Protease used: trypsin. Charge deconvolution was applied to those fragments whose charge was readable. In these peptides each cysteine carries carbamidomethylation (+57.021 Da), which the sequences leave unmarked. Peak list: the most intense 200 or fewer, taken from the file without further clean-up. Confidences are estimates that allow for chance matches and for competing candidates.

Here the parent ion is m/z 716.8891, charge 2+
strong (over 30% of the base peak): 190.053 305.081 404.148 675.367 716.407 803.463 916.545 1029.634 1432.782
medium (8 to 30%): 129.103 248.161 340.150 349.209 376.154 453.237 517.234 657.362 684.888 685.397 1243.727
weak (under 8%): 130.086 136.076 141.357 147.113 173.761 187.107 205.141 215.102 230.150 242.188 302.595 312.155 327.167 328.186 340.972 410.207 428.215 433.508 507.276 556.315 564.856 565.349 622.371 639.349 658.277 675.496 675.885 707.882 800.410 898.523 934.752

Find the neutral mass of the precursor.
A neutral mass of 1431.764 Da follows from (m/z − 1.00728) × 2.

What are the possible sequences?
[Acetyl]-M[Oxidation]DVILKPASATTK (prob. 99%)

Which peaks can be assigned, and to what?
147.113 y1 +K, 248.161 y2 +T, 349.209 y3 +T, 507.276 y5 +SA, 675.367 y7 +PA, 803.463 y8 +K, 916.545 y9 +L, 1029.634 y10 +I, 564.856 y11^2 +V, 1243.727 y12 +D, 622.371 y12^2, 190.053 b1 +[Acetyl]-M[Oxidation], 305.081 b2 +D, 404.148 b3 +V, 517.234 b4 +I, 129.103 y1-H2O, 130.086 y1-NH3, 230.150 y2-H2O, 657.362 y7-H2O, 340.150 b3-CH4SO, 453.237 b4-CH4SO, 376.154 a3, 684.888 parent-CH4SO^2, 707.882 parent-H2O^2, 1432.782 parent, 187.107 int(DV-CO), 215.102 int(DV), 242.188 int(LK), 327.167 int(PASA), 328.186 int(DVI), 428.215 int(PASAT)

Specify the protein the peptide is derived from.
Nucleolar protein 6-like (LOC113504068, A0A7E5WP85, Trichoplusia ni), residues 1 to 13.